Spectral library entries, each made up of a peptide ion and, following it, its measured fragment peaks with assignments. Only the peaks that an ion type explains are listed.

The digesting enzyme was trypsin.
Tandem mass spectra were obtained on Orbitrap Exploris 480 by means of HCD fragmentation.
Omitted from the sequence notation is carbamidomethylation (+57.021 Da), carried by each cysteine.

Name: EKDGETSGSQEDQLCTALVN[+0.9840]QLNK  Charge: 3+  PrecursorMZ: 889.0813
129.10 37 y_1-H2O
130.09 5 y_1-NH3
133.04 15 imm(C(cam))
147.11 9 y_1
216.10 7 int(SQ)
240.14 17 b_2-H2O
244.08 6 int(CT-H2O)
244.09 31 int(DQ)
244.13 6 y_2-NH3
261.16 28 y_2
262.09 5 int(CT)
274.12 5 int(LC)
315.11 6 int(CTA-H2O)
333.12 10 int(CTA)
343.16 6 int(VN[+0.9840]Q)
355.13 7 int(QED-H2O)
357.18 10 int(DQL)
373.14 8 int(QED)
374.24 29 y_3
446.21 8 int(LCTA)
484.29 7 y_4-H2O
485.27 12 y_4-NH3
502.30 41 y_4
541.23 10 b_5-H2O
559.24 7 b_5
600.30 9 y_5-NH3
617.33 100 y_5
623.25 8 b_12-H2O²⁺
632.26 9 b_12²⁺
642.28 10 b_6-H2O
687.28 7 b_13-H2O²⁺
687.78 8 b_13-NH3²⁺
696.29 9 b_13²⁺
699.37 6 y_6-NH3
716.40 71 y_6
729.31 8 b_7-H2O
743.82 9 b_14-H2O²⁺
747.32 6 b_7
752.83 9 b_14²⁺
829.48 49 y_7
873.36 8 b_9-H2O
891.38 8 b_9
900.52 44 y_8
1001.43 7 b_10-H2O
1001.57 48 y_9
1019.43 12 b_10
1130.46 6 b_11-H2O
1144.58 7 y_10-NH3
1148.48 8 b_11
1161.60 51 y_10
1245.50 9 b_12-H2O
1263.51 19 b_12
1274.69 13 y_11
1373.55 10 b_13-H2O
1391.57 14 b_13
1504.65 11 b_14
Estimated confidence: 0.98